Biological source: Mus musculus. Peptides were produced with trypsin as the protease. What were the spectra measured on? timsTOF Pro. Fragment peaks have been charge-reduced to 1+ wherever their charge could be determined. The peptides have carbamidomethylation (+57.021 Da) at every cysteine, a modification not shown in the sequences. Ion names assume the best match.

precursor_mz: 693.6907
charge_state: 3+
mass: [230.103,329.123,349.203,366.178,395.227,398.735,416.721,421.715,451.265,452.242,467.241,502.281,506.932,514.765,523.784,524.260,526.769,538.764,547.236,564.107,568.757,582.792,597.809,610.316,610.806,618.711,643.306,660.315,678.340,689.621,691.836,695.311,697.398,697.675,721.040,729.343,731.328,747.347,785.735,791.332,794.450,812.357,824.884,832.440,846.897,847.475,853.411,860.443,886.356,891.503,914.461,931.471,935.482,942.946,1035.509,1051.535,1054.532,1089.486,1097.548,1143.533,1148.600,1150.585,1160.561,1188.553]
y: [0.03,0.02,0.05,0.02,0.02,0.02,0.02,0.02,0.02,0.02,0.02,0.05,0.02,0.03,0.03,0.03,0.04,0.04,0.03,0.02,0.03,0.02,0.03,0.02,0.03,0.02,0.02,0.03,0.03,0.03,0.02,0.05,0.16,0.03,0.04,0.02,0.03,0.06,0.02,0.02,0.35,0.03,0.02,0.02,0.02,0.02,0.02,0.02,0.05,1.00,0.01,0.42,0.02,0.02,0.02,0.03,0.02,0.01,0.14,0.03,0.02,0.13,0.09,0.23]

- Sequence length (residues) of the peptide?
  19 amino acid residues.

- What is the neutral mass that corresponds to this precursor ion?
  2078.050 Da = 3 × (m/z − 1.00728).

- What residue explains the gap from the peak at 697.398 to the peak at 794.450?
  The step is 97.052; proline (P) has residue mass 97.053 and matches it.

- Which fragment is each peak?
  697.40 → y_6
349.20 → y_6²⁺
794.45 → y_7
891.50 → y_8
1051.54 → y_9
610.32 → y_11²⁺
547.24 → b_5
660.32 → b_6
747.35 → b_7
860.44 → b_8
931.47 → b_9
514.77 → b_10²⁺
1188.55 → b_11
643.31 → b_12²⁺
691.84 → b_13²⁺
729.34 → b_7-H2O
421.72 → b_8-H2O²⁺
832.44 → a_8
1160.56 → a_11
395.23 → int PPVT
451.27 → int HISL

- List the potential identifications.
  NSAHHISLAPCPPPVTPQR
Confidence: 99%

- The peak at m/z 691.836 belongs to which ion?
  The annotation at m/z 691.836 is b_13²⁺, which stands for the first 13 residues (NSAHHISLAPCPP), charge 2+.

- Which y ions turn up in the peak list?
  y6, y7, y8, y9 and y11.